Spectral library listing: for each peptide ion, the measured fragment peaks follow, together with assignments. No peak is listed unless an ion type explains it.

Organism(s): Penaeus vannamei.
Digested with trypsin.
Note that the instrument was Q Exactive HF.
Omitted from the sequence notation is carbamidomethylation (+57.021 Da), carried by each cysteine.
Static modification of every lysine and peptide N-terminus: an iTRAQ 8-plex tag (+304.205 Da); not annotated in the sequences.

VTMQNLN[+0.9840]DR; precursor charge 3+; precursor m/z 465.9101
101.071 13 imm Q
104.053 38 imm M
175.119 49 y1
290.145 100 y2
404.275 55 b1
405.173 28 y3
487.313 35 b2-H2O
505.324 31 b2
632.298 13 y5
Certainty: probable, 95%

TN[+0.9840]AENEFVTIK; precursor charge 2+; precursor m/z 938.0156
305.209 31 tag ion
406.254 26 b1
451.313 84 y1
521.282 100 b2
564.395 16 y2
665.439 25 y3
964.436 21 b6
1111.503 11 b7
1210.582 18 b8
Certainty: confident, 99%